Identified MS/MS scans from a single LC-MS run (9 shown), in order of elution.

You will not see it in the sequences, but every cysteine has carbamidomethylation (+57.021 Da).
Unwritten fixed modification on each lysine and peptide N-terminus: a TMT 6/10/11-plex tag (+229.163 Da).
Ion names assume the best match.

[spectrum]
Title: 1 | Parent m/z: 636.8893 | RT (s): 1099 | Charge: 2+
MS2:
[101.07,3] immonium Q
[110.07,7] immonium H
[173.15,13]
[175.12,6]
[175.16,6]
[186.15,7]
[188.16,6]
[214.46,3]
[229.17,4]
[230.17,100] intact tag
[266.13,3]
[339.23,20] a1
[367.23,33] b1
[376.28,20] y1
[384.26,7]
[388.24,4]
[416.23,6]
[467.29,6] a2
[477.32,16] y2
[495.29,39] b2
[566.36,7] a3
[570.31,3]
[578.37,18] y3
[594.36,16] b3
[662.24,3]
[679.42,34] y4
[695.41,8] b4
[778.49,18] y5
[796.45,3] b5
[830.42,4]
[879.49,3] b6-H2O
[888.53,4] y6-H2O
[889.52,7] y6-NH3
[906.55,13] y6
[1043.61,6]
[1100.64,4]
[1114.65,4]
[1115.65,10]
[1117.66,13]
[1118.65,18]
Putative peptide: HQVTTTK (firm, 99%)
Theoretical neutral mass: 1271.7603 Da
Error: +2.9 ppm
Backbone bonds with an ion: 6 of 6

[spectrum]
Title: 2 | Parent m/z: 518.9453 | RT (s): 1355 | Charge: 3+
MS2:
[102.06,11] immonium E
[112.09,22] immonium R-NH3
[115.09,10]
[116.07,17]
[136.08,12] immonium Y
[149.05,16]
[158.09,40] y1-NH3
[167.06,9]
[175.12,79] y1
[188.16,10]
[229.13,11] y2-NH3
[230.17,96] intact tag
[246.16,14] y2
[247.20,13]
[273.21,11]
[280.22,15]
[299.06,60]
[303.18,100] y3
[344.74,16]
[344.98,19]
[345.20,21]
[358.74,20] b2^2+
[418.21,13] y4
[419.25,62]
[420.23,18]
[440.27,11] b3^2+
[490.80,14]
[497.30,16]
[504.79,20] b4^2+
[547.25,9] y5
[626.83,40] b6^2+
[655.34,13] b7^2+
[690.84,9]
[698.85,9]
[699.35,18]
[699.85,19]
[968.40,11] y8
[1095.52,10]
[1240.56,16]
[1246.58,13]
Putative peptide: KEYEEDGAR (firm, 99%)
Theoretical neutral mass: 1553.8091 Da
Error: +3.2 ppm
Backbone bonds with an ion: 8 of 8

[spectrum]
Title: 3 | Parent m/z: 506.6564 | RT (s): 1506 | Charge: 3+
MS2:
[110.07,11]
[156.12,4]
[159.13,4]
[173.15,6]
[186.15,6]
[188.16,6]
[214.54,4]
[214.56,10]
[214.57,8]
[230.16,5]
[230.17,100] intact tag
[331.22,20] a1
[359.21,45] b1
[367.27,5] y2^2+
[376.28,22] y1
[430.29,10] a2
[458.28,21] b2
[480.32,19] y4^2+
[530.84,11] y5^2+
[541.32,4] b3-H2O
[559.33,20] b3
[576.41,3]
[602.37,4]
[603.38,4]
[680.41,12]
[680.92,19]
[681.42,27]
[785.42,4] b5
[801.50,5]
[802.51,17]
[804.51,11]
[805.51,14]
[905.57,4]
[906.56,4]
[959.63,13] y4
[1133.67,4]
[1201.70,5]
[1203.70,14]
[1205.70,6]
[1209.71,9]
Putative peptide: EVTPEKK (firm, 99%)
Theoretical neutral mass: 1516.9433 Da
Error: +2.7 ppm
Backbone bonds with an ion: 5 of 6

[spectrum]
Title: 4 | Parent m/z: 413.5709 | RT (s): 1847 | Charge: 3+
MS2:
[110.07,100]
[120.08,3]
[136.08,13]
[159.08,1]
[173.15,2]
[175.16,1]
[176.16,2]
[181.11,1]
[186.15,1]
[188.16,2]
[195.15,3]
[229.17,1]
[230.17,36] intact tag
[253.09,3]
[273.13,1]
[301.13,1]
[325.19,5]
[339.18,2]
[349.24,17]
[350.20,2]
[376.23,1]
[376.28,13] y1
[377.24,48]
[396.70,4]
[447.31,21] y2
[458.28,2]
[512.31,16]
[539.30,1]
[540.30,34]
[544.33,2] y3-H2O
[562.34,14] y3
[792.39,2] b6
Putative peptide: TTSSADAK (good, 90%)
Theoretical neutral mass: 1237.6920 Da
Error: -0.9 ppm
Backbone bonds with an ion: 3 of 7

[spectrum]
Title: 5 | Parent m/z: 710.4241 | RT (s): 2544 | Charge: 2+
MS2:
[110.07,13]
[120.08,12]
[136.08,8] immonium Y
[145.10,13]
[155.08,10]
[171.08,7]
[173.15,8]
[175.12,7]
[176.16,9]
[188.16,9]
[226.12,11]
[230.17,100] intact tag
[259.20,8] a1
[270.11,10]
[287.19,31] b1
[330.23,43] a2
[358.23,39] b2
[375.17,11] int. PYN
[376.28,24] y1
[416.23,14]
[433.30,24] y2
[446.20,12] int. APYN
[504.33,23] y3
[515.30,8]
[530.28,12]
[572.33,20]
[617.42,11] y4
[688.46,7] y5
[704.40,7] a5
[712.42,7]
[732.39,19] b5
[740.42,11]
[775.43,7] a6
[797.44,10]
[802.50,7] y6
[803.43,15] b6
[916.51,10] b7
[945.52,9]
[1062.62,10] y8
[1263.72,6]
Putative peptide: GAPYNALAGK (firm, 99%)
Theoretical neutral mass: 1418.8287 Da
Error: +3.5 ppm
Backbone bonds with an ion: 8 of 9

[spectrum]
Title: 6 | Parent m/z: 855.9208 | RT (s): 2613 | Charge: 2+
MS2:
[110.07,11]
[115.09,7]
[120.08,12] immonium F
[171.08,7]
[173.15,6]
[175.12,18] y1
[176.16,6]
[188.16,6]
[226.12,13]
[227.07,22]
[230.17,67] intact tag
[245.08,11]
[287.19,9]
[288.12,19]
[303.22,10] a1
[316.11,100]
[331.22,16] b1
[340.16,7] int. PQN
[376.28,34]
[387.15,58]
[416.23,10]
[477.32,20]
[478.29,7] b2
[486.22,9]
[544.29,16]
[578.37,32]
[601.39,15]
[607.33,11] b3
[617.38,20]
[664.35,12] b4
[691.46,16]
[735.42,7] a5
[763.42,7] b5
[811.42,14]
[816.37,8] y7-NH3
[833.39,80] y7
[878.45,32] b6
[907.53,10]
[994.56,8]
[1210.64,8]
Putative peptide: TFEGVDPQNTSMR (firm, 99%)
Theoretical neutral mass: 1709.8246 Da
Error: +1.4 ppm
Backbone bonds with an ion: 7 of 12

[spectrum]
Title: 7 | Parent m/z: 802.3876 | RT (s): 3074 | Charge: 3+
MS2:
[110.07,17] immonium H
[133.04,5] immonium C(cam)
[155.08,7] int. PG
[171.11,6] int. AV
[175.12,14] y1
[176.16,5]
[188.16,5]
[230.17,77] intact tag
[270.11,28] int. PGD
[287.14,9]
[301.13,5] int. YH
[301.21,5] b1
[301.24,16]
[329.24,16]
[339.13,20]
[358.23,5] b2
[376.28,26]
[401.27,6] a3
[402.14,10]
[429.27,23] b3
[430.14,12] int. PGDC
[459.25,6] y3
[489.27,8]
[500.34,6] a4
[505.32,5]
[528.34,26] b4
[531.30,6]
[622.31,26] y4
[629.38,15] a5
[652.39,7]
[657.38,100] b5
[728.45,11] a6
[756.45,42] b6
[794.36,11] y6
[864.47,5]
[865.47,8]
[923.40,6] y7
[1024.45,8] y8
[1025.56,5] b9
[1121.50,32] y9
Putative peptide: AGAVEVPGDCVPTEGDYHFR (firm, 99%)
Theoretical neutral mass: 2404.1320 Da
Error: +3.7 ppm
Backbone bonds with an ion: 14 of 19

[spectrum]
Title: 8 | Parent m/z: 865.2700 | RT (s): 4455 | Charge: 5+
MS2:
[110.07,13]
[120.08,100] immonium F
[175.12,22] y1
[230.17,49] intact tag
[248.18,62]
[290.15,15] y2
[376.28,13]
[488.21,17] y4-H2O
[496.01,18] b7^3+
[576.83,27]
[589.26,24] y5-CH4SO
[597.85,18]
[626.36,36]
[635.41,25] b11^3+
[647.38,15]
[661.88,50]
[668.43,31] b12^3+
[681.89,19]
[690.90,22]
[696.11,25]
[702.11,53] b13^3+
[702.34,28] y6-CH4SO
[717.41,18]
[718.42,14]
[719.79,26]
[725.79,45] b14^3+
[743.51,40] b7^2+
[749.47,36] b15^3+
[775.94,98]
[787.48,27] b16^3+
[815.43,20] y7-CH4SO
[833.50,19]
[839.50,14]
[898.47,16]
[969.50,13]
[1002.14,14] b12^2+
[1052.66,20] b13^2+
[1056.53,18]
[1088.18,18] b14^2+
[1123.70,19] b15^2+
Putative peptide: LKPAFIKPYGTVTAANSSFLTDGASAM[+15.9949]LIM[+15.9949]SEDR (good, 90%)
Theoretical neutral mass: 4321.2947 Da
Error: +4.4 ppm
Backbone bonds with an ion: 9 of 33

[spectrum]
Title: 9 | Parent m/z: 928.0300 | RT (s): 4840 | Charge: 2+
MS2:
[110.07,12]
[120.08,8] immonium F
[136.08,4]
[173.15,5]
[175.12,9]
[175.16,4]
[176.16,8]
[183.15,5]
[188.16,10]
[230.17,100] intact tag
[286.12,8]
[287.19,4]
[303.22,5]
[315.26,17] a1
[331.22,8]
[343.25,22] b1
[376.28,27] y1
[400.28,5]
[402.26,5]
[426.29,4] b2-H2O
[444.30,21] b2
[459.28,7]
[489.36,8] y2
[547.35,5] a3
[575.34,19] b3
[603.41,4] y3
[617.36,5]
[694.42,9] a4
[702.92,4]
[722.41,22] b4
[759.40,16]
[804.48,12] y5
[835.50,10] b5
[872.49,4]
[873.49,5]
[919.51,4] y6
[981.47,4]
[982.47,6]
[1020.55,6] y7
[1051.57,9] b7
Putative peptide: LTMFLTDSNNIK (firm, 99%)
Theoretical neutral mass: 1854.0327 Da
Error: +6.9 ppm
Backbone bonds with an ion: 10 of 11

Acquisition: Species sampled: Mus musculus. Sample details: material: skeletal muscle. Proteolysis was carried out with trypsin. Mass spectrometer used: Q Exactive HF.